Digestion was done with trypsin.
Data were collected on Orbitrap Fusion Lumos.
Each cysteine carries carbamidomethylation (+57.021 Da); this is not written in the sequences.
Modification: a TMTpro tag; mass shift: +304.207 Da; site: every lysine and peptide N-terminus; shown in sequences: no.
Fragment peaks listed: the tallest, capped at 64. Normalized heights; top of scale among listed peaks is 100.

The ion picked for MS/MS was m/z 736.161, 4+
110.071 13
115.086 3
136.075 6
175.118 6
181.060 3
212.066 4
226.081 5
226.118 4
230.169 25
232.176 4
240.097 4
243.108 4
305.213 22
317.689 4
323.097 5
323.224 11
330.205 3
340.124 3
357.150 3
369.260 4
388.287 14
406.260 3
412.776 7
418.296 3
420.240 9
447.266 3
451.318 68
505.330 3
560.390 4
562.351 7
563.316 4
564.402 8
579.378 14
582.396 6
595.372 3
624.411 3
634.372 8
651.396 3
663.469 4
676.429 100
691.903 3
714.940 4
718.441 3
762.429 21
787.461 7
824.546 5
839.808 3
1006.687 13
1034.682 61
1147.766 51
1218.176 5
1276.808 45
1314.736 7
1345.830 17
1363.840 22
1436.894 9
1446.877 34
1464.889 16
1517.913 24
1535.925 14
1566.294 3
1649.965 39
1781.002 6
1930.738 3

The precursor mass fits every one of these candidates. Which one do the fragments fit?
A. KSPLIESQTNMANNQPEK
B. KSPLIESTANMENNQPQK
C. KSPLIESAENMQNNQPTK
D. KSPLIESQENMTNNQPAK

KSPLIESTANMENNQPQK, listed as B.

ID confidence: 99%
Matched peaks: 451.318 y1; 579.378 y2; 676.429 y3; 369.260 b1^2; 824.546 b2; 412.776 b2^2; 1034.682 b4; 1147.766 b5; 1276.808 b6; 1363.840 b7; 1464.889 b8; 1535.925 b9; 1649.965 b10; 1781.002 b11; 562.351 y2-17; 330.205 y3-17^2; 787.461 y4-17; 1345.830 b7-18; 1446.877 b8-18; 1517.913 b9-18; 1006.687 a4; 1436.894 a8; 226.118 internal QP; 243.108 internal NQ; 357.150 internal NNQ; 305.213 intact tag